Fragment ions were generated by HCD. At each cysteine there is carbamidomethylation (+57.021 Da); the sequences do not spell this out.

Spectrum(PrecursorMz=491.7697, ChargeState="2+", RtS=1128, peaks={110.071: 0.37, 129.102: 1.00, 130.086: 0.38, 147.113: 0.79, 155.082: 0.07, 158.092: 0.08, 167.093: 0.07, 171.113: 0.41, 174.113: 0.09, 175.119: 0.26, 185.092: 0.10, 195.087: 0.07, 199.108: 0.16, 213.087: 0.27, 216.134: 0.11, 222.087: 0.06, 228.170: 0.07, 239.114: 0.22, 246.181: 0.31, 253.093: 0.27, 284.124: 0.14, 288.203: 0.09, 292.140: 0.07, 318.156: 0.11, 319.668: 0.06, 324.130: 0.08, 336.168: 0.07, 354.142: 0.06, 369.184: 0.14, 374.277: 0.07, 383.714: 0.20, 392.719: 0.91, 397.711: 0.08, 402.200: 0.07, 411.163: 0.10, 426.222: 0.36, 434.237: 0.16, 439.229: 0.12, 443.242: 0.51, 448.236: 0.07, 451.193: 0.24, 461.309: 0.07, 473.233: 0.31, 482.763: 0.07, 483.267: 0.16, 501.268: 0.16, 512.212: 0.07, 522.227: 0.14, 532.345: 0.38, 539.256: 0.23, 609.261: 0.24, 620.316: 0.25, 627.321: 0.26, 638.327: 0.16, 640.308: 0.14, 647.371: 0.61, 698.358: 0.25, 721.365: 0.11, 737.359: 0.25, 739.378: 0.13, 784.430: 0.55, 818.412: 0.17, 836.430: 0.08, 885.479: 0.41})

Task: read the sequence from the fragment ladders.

The precursor ion (m/z 491.7697, charge 2+) has a neutral mass of 981.525 Da.

Starting from water plus a proton (19.018), the y series reads from the C-terminus:
y1 147.113: +128.095 = K
y2 246.181: +99.068 = V
y3 374.277: +128.096 = K
y4 461.309: +87.032 = S
y5 532.345: +71.036 = A
y6 647.371: +115.026 = D
y7 784.430: +137.059 = H
y8 885.479: +101.049 = T
Last y -> MH+ (whole peptide): 97.05 = P

b series, reading in from the N-terminus, initial value a proton (1.007):
b2 199.108: +198.101 = a gap that fits P + T (order open)
b3 336.168: +137.060 = H
b4 451.193: +115.025 = D
b5 522.227: +71.034 = A
b6 609.261: +87.034 = S
b7 737.359: +128.098 = K
b8 836.430: +99.071 = V
Gap from the last b ion to MH+ - H2O: 128.09 = K

PTHDASKVK, calculated mass 981.524 Da, is the peptide that was matched.

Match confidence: firm
Ion assignments: immonium H 110.071; y1-H2O+ 129.102; y1-NH3+ 130.086; y1+ 147.113; a2+ 171.113; b2+ 199.108; int(SK) 216.134; y2-H2O+ 228.170; int(TH) 239.114; y2+ 246.181; int(HD) 253.093; b3-H2O+ 318.156; int(HDA) 324.130; b3+ 336.168; int(THD) 354.142; b7++ 369.184; y3+ 374.277; y7-H2O++ 383.714; y7++ 392.719; int(DASK) 402.200; int(HDAS) 411.163; y8-H2O++ 434.237; y8++ 443.242; b4+ 451.193; y4+ 461.309; precursor-H2O++ 482.763; b5+ 522.227; y5+ 532.345; b6+ 609.261; y6+ 647.371; b7+ 737.359; y7+ 784.430; b8-H2O+ 818.412; b8+ 836.430; y8+ 885.479